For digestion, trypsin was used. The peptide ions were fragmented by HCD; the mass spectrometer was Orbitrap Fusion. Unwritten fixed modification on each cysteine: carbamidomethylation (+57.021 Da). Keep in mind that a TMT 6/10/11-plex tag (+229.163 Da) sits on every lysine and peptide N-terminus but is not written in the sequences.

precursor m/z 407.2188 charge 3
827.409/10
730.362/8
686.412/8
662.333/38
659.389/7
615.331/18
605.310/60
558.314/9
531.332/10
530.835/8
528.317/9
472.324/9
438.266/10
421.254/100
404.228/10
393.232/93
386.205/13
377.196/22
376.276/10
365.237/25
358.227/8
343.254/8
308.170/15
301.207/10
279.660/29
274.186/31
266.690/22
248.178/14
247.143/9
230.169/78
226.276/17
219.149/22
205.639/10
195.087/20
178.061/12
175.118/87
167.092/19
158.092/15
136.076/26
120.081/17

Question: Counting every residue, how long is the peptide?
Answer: Number of residues: 8.

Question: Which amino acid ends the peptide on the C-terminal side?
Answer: Arginine, R.

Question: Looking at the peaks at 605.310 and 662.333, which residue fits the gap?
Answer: A gap of 57.023 fits glycine (G), residue mass 57.021.

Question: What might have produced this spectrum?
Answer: YPN[Deamidated]GHFVR, 99%

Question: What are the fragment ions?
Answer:
| m/z | ion |
|---|---|
| 120.081 | immonium F |
| 136.076 | immonium Y |
| 158.092 | y1-NH3 |
| 167.092 | internal GH-CO |
| 175.118 | y1 |
| 195.087 | internal GH |
| 219.149 | internal FV-CO |
| 230.169 | tag ion |
| 247.143 | internal FV |
| 274.186 | y2 |
| 279.660 | y4++ |
| 308.170 | y5++ |
| 365.237 | a1 |
| 393.232 | b1 |
| 404.228 | y3-NH3 |
| 421.254 | y3 |
| 558.314 | y4 |
| 605.310 | b3 |
| 615.331 | y5 |
| 662.333 | b4 |
| 730.362 | y6 |
| 827.409 | y7 |